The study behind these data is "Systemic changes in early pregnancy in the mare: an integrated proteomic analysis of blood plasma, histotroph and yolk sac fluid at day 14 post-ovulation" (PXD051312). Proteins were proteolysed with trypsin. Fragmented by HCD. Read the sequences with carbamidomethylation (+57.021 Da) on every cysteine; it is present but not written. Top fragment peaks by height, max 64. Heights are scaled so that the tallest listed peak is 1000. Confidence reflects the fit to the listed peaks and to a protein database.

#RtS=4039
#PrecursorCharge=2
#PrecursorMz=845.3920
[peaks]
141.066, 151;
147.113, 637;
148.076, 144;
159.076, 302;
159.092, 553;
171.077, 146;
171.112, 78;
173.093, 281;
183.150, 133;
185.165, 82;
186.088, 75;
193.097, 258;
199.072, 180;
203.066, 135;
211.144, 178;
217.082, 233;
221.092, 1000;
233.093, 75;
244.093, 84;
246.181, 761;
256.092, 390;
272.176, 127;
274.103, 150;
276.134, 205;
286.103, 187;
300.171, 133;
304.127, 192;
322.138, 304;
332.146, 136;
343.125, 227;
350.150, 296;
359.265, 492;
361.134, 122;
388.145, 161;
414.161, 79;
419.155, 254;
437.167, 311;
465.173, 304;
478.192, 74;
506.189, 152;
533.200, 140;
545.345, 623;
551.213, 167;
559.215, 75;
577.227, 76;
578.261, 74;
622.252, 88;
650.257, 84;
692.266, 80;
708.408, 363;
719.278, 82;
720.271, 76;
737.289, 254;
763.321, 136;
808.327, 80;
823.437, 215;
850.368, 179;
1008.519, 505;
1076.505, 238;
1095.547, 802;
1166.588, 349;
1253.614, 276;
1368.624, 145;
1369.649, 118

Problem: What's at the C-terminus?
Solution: Lysine (K).

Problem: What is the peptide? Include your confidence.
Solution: YGTDSASGQDYWIVK
ID confidence: confident, 99%
Other possibilities: none found

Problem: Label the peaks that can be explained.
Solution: 141.066 -> int(GT-H2O), 147.113 -> y_1, 159.076 -> int(GT), 159.092 -> imm(W), 186.088 -> int(GQ), 193.097 -> a_2, 199.072 -> int(TD-H2O), 203.066 -> int(DS), 217.082 -> int(TD), 221.092 -> b_2, 244.093 -> int(QD), 246.181 -> y_2, 256.092 -> int(GTD-H2O), 272.176 -> int(WI-CO), 274.103 -> int(GTD), 300.171 -> int(WI), 304.127 -> b_3-H2O, 322.138 -> b_3, 350.150 -> int(YW), 359.265 -> y_3, 361.134 -> int(GTDS), 388.145 -> int(SGQD), 419.155 -> b_4-H2O, 437.167 -> b_4, 506.189 -> b_5-H2O, 545.345 -> y_4, 577.227 -> b_6-H2O, 578.261 -> int(DYWI), 708.408 -> y_5, 823.437 -> y_6, 1008.519 -> y_8, 1095.547 -> y_9, 1166.588 -> y_10, 1253.614 -> y_11

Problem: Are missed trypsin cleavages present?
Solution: There are none.

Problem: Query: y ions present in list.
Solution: y1, y2, y3, y4, y5, y6, y8, y9, y10 and y11.

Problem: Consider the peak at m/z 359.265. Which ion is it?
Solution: m/z: 359.265 | Ion: y_3 | Description: the last 3 residues (IVK), charge 1+

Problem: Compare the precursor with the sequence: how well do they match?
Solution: Theory gives m/z 845.3914; the error is then +0.7 ppm.